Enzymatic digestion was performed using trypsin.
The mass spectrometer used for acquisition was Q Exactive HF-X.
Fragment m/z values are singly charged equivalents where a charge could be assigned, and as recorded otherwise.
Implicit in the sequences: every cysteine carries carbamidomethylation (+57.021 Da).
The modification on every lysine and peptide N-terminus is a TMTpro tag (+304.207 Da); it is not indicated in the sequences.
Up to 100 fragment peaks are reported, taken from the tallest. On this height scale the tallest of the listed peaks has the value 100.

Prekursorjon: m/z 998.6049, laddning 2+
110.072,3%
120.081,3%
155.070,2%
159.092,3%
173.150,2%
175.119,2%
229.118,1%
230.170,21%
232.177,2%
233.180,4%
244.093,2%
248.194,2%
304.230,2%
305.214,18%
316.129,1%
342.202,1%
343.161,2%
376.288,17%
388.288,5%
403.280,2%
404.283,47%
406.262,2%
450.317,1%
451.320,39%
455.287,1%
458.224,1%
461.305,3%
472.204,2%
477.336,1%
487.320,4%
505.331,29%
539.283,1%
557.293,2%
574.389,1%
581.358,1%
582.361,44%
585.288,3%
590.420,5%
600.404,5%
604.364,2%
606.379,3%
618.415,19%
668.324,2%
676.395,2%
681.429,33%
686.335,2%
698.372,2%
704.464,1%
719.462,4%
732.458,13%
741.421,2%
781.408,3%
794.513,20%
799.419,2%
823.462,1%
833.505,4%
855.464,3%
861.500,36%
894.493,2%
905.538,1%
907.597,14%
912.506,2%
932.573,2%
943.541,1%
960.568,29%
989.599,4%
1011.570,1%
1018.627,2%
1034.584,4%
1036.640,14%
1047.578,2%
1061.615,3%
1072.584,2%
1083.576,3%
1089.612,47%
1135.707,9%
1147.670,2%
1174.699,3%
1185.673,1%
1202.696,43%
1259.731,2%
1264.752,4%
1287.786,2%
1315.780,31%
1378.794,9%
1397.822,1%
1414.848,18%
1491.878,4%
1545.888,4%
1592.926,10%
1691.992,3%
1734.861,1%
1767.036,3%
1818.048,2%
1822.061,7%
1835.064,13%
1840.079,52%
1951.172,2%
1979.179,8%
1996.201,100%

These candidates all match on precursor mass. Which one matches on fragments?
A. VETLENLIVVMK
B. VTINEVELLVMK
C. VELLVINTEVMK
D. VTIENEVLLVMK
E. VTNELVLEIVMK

B: VTINEVELLVMK.

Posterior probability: 99%
Annotated peaks: 451.32 y1, 582.36 y2, 681.43 y3, 794.51 y4, 907.60 y5, 1036.64 y6, 1135.71 y7, 1264.75 y8, 1378.79 y9, 1491.88 y10, 1592.93 y11, 404.28 b1, 505.33 b2, 618.42 b3, 732.46 b4, 861.50 b5, 960.57 b6, 1089.61 b7, 1202.70 b8, 1315.78 b9, 1414.85 b10, 1545.89 b11, 1018.63 y6-H2O, 487.32 b2-H2O, 600.40 b3-H2O, 943.54 b6-NH3, 1072.58 b7-NH3, 1185.67 b8-NH3, 1397.82 b10-NH3, 376.29 a1, 477.34 a2, 590.42 a3, 704.46 a4, 833.51 a5, 932.57 a6, 1061.62 a7, 1174.70 a8, 1287.79 a9, 989.60 precursor-H2O 2+, 1996.20 precursor, 229.12 int EV, 244.09 int NE, 342.20 int VEL, 343.16 int NEV, 455.29 int VELL, 458.22 int TINE, 472.20 int NEVE, 305.21 intact tag